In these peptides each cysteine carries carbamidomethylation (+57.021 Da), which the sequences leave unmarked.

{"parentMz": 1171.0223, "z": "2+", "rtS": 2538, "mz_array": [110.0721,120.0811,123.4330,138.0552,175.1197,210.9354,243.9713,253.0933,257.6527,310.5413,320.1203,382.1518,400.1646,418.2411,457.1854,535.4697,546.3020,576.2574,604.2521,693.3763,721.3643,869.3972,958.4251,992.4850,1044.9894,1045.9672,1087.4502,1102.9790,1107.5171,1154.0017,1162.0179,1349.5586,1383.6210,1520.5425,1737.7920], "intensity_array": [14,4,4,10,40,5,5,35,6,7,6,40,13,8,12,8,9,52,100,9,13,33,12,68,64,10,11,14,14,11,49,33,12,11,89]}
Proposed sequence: HDFGFPQEEFDGNQFQKAQ[+0.9840]A
Estimated probability: 0.45
Other candidates: HDFGFPQEEFDGNQFQ[+0.9840]KAQA, 0.20; HDFGFPQEEFDGN[+0.9840]QFQKAQA, 0.15; HDFGFPQEEFDGNQ[+0.9840]FQKAQA, 0.10
These differ only in where the modification sits.
Observed mass: 2340.030 Da
Peak identities (best match): 110.0721 (imm H); 120.0811 (imm F); 253.0933 (b2); 382.1518 (b3-18); 400.1646 (b3); 457.1854 (b4); 546.3020 (y5); 576.2574 (a5); 604.2521 (b5); 869.3972 (y15^2); 958.4251 (b8); 992.4850 (y9); 1044.9894 (y18^2); 1087.4502 (b9); 1107.5171 (y10); 1162.0179 (precursor-18^2); 1349.5586 (b11); 1383.6210 (y12); 1737.7920 (y15)

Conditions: Taxonomy: Homo sapiens. Fragmentation mode: HCD.